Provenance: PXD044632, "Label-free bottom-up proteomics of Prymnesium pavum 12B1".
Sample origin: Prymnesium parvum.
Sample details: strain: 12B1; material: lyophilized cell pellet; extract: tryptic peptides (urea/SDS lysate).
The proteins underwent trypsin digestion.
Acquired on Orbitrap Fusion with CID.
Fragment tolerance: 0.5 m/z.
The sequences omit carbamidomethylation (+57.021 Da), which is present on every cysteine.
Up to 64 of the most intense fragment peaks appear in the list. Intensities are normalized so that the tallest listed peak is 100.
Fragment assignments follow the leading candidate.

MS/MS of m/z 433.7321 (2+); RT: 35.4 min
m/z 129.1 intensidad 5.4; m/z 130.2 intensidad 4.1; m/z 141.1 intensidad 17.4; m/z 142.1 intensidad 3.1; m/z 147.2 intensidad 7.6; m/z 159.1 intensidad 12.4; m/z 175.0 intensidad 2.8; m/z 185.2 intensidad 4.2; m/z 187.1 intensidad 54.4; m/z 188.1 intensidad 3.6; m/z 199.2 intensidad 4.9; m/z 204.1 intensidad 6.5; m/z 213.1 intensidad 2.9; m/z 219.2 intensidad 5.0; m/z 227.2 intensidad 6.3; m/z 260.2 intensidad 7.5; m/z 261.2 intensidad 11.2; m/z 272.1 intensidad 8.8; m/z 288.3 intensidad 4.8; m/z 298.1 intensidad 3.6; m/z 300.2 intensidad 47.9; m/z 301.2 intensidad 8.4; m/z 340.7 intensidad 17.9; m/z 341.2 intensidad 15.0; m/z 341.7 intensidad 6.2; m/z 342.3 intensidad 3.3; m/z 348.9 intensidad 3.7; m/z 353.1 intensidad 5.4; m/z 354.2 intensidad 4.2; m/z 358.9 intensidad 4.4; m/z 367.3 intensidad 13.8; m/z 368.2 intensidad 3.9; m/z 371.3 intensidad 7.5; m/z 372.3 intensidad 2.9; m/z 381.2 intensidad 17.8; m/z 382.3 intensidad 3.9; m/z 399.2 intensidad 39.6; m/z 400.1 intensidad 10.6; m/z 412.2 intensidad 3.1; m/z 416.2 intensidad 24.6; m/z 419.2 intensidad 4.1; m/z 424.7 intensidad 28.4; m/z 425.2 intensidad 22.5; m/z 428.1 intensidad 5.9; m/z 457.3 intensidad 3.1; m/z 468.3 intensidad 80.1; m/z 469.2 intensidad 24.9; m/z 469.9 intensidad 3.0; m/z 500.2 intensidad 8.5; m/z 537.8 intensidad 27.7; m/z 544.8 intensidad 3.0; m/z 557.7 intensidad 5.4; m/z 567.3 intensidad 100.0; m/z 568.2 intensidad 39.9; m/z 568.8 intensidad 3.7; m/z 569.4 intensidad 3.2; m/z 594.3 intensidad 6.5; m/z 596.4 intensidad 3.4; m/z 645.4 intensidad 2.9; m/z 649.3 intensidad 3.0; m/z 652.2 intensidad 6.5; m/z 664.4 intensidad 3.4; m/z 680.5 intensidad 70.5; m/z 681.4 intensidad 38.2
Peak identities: 147.2 -> y(1) +K, 204.1 -> y(2) +G, 367.3 -> y(3) +Y, 468.3 -> y(4) +T, 567.3 -> y(5) +V, 680.5 -> y(6) +I, 340.7 -> y(6)^2, 187.1 -> b(2) +AD, 300.2 -> b(3) +I, 399.2 -> b(4) +V, 500.2 -> b(5) +T, 381.2 -> b(4)-H2O, 645.4 -> b(6)-H2O, 159.1 -> a(2), 272.1 -> a(3), 371.3 -> a(4), 424.7 -> precursor-H2O^2, 368.2 -> y(3)+i, 382.3 -> b(4)-H2O+i, 400.1 -> b(4)+i, 469.2 -> y(4)+i, 568.2 -> y(5)+i, 681.4 -> y(6)+i
Peptide call: ADIVTYGK
Reliability: 0.99
Elemental formula: C39H63N9O13
Calculated monoisotopic mass: 865.4545 Da
Precursor mass error: -5.6 ppm
Matched intensity: 70%
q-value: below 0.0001
From protein: Glutamate-1-semialdehyde 2,1-aminomutase (AB1Y20_022570, A0AB34JHJ5)
Residues: 418-425
Residues whose order the peaks leave open: A1-D2